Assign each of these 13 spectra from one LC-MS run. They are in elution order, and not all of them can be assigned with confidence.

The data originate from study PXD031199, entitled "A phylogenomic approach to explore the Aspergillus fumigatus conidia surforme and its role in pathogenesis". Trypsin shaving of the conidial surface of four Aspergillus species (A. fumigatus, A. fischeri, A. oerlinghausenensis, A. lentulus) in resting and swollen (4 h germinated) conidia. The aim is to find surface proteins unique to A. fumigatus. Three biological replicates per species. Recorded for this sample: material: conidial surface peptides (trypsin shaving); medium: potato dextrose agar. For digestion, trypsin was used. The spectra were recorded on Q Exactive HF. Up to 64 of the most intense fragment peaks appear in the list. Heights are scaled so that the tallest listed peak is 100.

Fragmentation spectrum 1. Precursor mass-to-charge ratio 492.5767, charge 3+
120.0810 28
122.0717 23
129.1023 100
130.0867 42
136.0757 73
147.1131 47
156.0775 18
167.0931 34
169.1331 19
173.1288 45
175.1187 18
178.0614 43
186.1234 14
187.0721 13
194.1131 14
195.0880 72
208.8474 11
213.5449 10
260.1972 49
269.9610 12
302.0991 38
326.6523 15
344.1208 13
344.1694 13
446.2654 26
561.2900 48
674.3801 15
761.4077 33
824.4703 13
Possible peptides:
* GHGKN(deam)GYSLDGELK | 90%
Order taken from the database: G1-H2, G3-Y7, G11-E12
Fragment ions:
147.1131  y1
260.1972  y2
446.2654  y4
561.2900  y5
674.3801  y6
761.4077  y7
195.0880  b2
129.1023  y1-H2O
130.0867  y1-NH3
167.0931  a2
186.1234  int GK
187.0721  int GE
302.0991  int DGE
136.0757  Y immonium

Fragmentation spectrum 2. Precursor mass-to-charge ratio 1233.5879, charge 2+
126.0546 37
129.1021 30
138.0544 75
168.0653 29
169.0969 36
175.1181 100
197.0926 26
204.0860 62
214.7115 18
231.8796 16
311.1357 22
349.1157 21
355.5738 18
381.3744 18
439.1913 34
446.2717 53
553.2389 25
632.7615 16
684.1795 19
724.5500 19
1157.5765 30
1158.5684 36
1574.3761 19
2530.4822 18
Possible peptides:
* (fo)-PANQNPGNFANRPQEEVESIAR | 40%
Fragment ions:
175.1181  y1
446.2717  y4
1157.5765  y10
126.0546  b1
197.0926  b2
311.1357  b3
439.1913  b4
553.2389  b5
169.0969  a2

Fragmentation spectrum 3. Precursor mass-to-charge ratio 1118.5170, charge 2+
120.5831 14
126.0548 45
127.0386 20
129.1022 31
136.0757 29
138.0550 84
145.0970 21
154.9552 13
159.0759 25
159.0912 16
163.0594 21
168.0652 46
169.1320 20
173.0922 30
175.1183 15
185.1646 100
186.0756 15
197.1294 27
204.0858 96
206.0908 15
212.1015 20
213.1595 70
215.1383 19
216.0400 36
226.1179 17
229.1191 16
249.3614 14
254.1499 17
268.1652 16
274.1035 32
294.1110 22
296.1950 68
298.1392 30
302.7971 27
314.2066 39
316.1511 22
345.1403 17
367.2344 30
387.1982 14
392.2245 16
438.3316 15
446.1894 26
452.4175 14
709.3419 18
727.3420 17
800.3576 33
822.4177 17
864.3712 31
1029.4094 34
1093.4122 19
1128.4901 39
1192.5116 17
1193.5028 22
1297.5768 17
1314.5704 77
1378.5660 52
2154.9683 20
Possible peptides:
* VITASADSIWVNDRDANNQM(ox) | 85%
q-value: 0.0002; Order taken from the database: V1-I2, A4-I9, N12-D13, R14-D15, A16-N18, Q19-M20
Fragment ions:
294.1110  y2
864.3712  y7
1093.4122  y9
1192.5116  y10
1378.5660  y11
213.1595  b2
314.2066  b3
822.4177  b15 2+
800.3576  y7-CH4SO
296.1950  b3-H2O
367.2344  b4-H2O
185.1646  a2
274.1035  int SAD
298.1392  int DSI-H2O
316.1511  int DSI
345.1403  int ASAD
159.0912  W immonium

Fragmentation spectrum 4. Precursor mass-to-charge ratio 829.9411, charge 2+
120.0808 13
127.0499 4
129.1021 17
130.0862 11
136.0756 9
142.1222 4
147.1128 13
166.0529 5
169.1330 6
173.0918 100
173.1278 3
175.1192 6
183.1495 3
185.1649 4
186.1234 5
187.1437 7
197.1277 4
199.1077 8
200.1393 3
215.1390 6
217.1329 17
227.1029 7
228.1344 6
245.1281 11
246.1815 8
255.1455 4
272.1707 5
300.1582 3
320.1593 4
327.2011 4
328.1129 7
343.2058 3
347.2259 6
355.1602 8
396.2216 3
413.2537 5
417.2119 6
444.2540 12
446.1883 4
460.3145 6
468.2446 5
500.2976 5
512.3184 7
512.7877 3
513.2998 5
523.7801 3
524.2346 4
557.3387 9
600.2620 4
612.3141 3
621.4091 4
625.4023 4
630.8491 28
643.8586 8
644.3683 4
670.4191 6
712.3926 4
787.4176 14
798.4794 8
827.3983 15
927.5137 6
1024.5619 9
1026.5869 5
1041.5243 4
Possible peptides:
* GKNIVIATGSEATPFPG | 90%
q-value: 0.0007; Order taken from the database: G1-K2, N3-I4, A7-T13, P16-G17
Fragment ions:
173.0918  y2
320.1593  y3
417.2119  y4
186.1234  b2
413.2537  b4
512.3184  b5
625.4023  b6
396.2216  b4-NH3
272.1707  a3
327.2011  int NIV
120.0808  F immonium

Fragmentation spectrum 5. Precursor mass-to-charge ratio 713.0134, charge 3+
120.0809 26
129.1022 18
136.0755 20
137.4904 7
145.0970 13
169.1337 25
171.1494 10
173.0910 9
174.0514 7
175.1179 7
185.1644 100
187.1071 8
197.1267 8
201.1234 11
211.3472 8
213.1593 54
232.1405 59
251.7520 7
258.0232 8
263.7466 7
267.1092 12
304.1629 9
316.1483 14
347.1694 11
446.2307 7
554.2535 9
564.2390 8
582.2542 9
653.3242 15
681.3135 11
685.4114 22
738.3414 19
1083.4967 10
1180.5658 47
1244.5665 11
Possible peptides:
* LVVSIDEHPM(ox)YVYEVDGR | 90%
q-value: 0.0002; Order taken from the database: L1-V2, V3-H8, P9-V12, Y13-E14
Fragment ions:
175.1179  y1
232.1405  y2
347.1694  y3
446.2307  y4
738.3414  y6
1244.5665  y10
213.1593  b2
1180.5658  y10-CH4SO
185.1644  a2
187.1071  int VS
201.1234  int SI
267.1092  int EH
316.1483  int SID
136.0755  Y immonium

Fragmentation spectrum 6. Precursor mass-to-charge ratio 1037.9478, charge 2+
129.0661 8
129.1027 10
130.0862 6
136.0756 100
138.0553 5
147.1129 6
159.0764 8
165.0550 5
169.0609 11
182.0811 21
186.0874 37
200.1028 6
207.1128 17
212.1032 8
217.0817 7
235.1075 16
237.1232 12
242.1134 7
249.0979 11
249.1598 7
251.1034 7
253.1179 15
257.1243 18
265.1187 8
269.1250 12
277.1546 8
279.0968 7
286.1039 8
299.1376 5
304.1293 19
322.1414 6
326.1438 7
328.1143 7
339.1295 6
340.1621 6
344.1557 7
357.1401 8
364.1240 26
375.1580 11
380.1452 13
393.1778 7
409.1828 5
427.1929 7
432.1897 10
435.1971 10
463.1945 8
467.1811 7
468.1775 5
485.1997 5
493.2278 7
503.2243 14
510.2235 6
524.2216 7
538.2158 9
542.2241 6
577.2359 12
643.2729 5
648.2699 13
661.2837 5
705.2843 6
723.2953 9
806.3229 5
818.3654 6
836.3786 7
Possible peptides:
* GQASTDYIYDTSAGAGTYAY | 90%
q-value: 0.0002; Order taken from the database: G1-Q2, T5-Y7, Y9-Y18
Fragment ions:
182.0811  y1
253.1179  y2
186.0874  b2
257.1243  b3
344.1557  b4
723.2953  b7
836.3786  b8
235.1075  y2-H2O
169.0609  b2-NH3
326.1438  b4-H2O
427.1929  b5-H2O
542.2241  b6-H2O
705.2843  b7-H2O
818.3654  b8-H2O
200.1028  int AGA
304.1293  int GTY-H2O
322.1414  int GTY
380.1452  int TDY
393.1778  int AGTY
493.2278  int TDYI
136.0756  Y immonium

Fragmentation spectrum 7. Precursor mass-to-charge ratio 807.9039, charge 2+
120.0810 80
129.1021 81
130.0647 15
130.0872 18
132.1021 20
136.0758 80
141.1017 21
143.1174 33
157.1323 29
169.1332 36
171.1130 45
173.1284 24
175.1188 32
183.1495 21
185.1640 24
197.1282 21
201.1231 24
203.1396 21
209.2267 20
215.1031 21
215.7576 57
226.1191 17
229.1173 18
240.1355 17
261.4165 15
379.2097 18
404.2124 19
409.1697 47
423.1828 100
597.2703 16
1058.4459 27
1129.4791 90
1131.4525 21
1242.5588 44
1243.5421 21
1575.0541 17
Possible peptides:
* VDASSHSSATDALVAAI | 90%
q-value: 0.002; Order taken from the database: V1-D2, A3-H6, S7-D11, V14-A15
Fragment ions:
132.1021  y1
203.1396  y2
215.1031  b2
597.2703  b6
1058.4459  b11
1129.4791  b12
1242.5588  b13

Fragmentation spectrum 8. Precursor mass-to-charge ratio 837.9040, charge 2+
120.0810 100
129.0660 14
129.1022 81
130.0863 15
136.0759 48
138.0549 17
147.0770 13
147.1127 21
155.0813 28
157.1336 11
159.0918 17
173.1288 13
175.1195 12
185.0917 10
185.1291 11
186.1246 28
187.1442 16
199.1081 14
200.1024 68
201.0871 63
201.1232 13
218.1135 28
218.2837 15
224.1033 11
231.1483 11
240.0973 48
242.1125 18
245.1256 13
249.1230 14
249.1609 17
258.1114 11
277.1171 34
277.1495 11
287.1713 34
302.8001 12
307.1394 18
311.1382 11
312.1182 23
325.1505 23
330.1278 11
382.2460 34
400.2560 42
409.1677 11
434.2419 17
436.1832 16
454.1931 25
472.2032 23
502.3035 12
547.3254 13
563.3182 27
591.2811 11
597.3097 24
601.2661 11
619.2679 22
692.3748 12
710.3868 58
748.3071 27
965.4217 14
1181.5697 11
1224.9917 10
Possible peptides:
* TGKIYFPGSTEFEQA | 90%
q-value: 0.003; Order taken from the database: T1-K3, P7-E13, Q14-A15
Fragment ions:
218.1135  y2
965.4217  y9
287.1713  b3
400.2560  b4
563.3182  b5
710.3868  b6
200.1024  y2-H2O
201.0871  y2-NH3
330.1278  y3-NH3
382.2460  b4-H2O
692.3748  b6-H2O
224.1033  int PGS-H2O
242.1125  int PGS
472.2032  int PGSTE
619.2679  int PGSTEF
120.0810  F immonium
136.0759  Y immonium

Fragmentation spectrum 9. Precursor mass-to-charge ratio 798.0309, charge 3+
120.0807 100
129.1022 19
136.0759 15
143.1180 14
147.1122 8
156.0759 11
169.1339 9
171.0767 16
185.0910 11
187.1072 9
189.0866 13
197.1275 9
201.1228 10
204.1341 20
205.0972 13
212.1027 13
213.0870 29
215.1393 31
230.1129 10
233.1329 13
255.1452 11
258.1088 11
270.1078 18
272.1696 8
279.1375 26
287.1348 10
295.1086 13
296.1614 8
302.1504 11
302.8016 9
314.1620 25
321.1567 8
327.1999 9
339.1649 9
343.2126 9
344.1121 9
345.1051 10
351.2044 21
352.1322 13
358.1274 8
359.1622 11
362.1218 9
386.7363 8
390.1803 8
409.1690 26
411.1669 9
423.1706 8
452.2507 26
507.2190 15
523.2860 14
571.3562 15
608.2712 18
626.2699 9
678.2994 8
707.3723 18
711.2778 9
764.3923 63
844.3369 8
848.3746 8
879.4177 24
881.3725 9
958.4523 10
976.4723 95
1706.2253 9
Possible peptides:
* STSTDAGNFAM(ox)FGIPDGPSATFGK | 90%
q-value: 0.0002; Order taken from the database: S1-T2, S3-F9, A10-I14, P18-S19
Fragment ions:
147.1122  y1
204.1341  y2
351.2044  y3
452.2507  y4
523.2860  y5
707.3723  y7
764.3923  y8
879.4177  y9
976.4723  y10
189.0866  b2
881.3725  b9
129.1022  y1-H2O
187.1072  y2-NH3
958.4523  y10-H2O
171.0767  b2-H2O
258.1088  b3-H2O
185.0910  int PS
205.0972  int FG
213.0870  int PD
270.1078  int PDG
295.1086  int M(ox)F
352.1322  int M(ox)FG
423.1706  int AM(ox)FG
120.0807  F immonium

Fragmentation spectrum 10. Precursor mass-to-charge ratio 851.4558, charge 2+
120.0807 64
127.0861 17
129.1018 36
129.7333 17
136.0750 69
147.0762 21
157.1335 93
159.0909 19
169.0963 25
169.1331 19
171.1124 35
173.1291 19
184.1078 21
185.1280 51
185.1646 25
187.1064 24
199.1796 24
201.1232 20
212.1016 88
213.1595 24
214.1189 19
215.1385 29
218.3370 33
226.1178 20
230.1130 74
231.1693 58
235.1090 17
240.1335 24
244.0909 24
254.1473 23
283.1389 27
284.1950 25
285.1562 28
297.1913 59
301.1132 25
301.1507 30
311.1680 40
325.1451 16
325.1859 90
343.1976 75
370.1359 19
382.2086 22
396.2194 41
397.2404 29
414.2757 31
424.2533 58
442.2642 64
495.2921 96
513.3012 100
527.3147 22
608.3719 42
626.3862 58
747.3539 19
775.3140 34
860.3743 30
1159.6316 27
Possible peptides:
* AGTLVAIGDQSSSNVAIV | 90%
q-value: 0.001; Order taken from the database: A1-T3, G8-A16, I17-V18
Fragment ions:
231.1693  y2
230.1130  b3
343.1976  b4
442.2642  b5
513.3012  b6
626.3862  b7
213.1595  y2-H2O
284.1950  y3-H2O
212.1016  b3-H2O
325.1859  b4-H2O
424.2533  b5-H2O
495.2921  b6-H2O
608.3719  b7-H2O
283.1389  int SNV-H2O
285.1562  int NVA
301.1132  int GDQ
301.1507  int SNV

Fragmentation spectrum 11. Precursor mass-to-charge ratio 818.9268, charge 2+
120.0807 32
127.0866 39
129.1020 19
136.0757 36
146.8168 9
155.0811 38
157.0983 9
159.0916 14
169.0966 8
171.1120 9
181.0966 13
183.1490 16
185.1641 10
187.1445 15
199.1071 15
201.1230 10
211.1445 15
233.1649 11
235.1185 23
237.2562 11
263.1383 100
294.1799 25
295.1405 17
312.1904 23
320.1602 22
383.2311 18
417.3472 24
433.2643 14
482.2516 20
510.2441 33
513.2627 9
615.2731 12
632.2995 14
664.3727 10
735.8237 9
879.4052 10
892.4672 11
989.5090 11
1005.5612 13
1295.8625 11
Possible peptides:
* IPTLAPHFGAPSQGPF | 75%
Fragment ions:
263.1383  y2
320.1602  y3
632.2995  y6
211.1445  b2
312.1904  b3
1005.5612  b10
615.2731  y6-NH3
294.1799  b3-H2O
183.1490  a2
383.2311  int PTLA
510.2441  int PHFGA
120.0807  F immonium

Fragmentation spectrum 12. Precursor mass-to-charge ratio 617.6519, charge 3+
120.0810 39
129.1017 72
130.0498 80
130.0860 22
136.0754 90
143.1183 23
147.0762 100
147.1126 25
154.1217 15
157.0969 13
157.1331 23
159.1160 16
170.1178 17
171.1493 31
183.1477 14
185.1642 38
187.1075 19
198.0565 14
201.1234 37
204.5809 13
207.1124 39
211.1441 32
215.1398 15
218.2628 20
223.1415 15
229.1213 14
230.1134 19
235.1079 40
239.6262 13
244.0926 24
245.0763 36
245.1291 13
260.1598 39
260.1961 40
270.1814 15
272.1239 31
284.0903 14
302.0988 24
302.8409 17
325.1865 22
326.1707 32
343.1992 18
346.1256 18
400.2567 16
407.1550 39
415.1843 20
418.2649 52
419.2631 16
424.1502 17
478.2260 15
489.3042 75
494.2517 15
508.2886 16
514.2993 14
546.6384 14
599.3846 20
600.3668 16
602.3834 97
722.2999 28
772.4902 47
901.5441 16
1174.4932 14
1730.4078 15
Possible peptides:
* YAGDVTDIDEGILAGTLK | 99%
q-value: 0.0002; Order taken from the database: Y1-A2, G3-D4, V5-D7, I8-D9, G11-I12, G15-T16
Fragment ions:
147.1126  y1
260.1961  y2
418.2649  y4
489.3042  y5
602.3834  y6
772.4902  y8
901.5441  y9
235.1079  b2
407.1550  b4
722.2999  b7
129.1017  y1-H2O
130.0860  y1-NH3
400.2567  y4-H2O
201.1234  y4-NH3 2+
207.1124  a2
230.1134  int AGT
244.0926  int AGD
272.1239  int GDV
302.0988  int DEG
343.1992  int LAGT
415.1843  int IDEG
136.0754  Y immonium

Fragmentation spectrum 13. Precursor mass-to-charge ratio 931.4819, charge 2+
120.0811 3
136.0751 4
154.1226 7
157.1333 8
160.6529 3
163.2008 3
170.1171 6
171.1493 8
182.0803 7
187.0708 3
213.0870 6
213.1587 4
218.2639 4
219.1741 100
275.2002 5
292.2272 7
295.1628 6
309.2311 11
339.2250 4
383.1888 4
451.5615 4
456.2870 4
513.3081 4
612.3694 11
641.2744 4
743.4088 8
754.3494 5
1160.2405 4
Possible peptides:
* DKVLGVMPDLGEELALY | 90%
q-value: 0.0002; Order taken from the database: D1-L4, P8-A15
Fragment ions:
182.0803  y1
295.1628  y2
456.2870  b4
513.3081  b5
612.3694  b6
743.4088  b7
136.0751  Y immonium